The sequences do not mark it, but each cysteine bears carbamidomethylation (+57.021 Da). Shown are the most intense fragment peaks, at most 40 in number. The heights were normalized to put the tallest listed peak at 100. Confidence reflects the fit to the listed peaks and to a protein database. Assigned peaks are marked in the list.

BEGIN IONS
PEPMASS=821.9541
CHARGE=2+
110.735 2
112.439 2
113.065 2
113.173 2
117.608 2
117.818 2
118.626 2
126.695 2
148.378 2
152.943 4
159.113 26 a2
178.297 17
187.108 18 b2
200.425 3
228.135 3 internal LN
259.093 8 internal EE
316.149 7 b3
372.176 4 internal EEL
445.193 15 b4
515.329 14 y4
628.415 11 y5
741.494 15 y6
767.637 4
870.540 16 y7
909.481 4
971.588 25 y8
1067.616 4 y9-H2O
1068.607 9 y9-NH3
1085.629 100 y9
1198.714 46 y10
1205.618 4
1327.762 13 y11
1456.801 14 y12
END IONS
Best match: SVEELNTELLNLLR (almost certain, 99%)
PTMs: none
Elemental formula: C71H123N19O25
Theoretical neutral mass: 1641.8938 Da
Precursor mass error: -0.1 ppm
Intensity explained: 87%
Backbone bonds with an ion: 9 of 13
Observed mass: 1641.894 Da

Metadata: Digested with trypsin. Tandem mass spectra were obtained on Orbitrap Fusion Lumos. Note that fragments of known charge are reported as if singly charged.